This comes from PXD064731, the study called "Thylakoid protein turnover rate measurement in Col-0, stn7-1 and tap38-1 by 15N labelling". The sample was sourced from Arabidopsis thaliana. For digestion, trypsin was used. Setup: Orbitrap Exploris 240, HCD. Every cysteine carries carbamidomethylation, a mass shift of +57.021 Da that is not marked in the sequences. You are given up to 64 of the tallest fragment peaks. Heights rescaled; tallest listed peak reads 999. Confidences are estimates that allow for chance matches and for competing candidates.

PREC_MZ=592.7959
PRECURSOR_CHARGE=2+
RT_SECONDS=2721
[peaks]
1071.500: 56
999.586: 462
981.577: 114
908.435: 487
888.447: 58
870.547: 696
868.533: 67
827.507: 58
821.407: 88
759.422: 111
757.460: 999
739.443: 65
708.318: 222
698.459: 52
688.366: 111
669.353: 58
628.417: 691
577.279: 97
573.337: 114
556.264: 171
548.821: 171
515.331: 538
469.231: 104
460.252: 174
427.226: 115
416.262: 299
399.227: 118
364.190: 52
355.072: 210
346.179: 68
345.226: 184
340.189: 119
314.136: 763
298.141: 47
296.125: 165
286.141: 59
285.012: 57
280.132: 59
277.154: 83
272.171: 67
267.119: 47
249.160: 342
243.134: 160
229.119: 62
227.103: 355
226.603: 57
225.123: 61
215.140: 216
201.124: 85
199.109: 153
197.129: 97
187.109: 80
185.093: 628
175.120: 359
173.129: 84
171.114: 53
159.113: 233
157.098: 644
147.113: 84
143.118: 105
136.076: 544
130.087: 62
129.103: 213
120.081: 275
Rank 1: LYSIMEICR
How sure: confident
Competing matches: -
Modifications: only the fixed ones | Molecular formula: C51H85N13O15S2 | Monoisotopic mass: 1183.5730 Da | Mass error: +3.6 ppm | Backbone bonds with an ion: 6 of 8 | Measured neutral mass: 1183.577 Da
Ion assignments: 136.076 immonium Y, 175.120 y1, 249.160 a2, 277.154 b2, 346.179 b3-H2O, 364.190 b3, 577.279 y4, 708.318 y5, 821.407 y6, 908.435 y7, 1071.500 y8
Another precursor seems to contribute: SPELEIVAAVR [z=2] - 185.093 b2, 314.136 b3, 345.226 y3, 416.262 y4, 515.331 y5, 556.264 b5, 628.417 y6, 669.353 b6, 757.460 y7, 870.547 y8, 999.586 y9